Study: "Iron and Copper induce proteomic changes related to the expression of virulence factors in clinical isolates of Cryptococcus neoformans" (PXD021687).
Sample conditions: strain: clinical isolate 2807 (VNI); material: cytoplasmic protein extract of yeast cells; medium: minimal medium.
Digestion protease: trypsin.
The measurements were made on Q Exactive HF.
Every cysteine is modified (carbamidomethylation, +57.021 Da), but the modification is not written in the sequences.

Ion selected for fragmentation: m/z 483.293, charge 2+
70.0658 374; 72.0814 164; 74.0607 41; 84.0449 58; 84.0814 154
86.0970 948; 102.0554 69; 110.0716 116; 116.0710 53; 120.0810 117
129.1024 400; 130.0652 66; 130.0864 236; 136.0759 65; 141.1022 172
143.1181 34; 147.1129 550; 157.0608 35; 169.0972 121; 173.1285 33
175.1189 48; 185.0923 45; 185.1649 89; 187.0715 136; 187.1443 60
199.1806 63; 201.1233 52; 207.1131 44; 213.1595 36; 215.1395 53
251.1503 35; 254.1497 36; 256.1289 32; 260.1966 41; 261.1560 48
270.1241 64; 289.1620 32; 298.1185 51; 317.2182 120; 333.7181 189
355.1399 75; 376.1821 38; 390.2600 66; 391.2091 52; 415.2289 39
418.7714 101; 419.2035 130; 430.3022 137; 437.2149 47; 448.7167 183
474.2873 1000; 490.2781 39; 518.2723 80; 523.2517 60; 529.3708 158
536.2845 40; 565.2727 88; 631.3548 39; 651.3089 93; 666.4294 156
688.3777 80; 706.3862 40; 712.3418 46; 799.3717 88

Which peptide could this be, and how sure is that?
EGIHVLGIK
ID confidence: 0.99

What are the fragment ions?
- 474.2873: precursor-H2O++
- 86.0970: immonium L/I
- 147.1129: y1
- 129.1024: y1-H2O
- 130.0864: y1-NH3
- 333.7181: y6++
- 72.0814: immonium V
- 529.3708: y5
- 666.4294: y6
- 84.0814: immonium K-NH3
- 430.3022: y4
- 187.0715: b2
- 419.2035: b4-H2O
- 317.2182: y3
- 110.0716: immonium H
- 418.7714: y8++
- 185.1649: internal VL-CO
- 688.3777: b7-H2O
- 518.2723: b5-H2O
- 102.0554: a1
- 390.2600: y7++
- 84.0449: immonium E-H2O
- 437.2149: b4
- 260.1966: y2
- 706.3862: b7
- 536.2845: b5
- 631.3548: b6-H2O
- 213.1595: internal VL
- 251.1503: internal IH
Another precursor seems to contribute: APSFFENR/2 at m/z 484.23, with b2 169.0972, y1 175.1189, b3 256.1289, y2 289.1620, y4 565.2727, y5 712.3418, y6 799.3717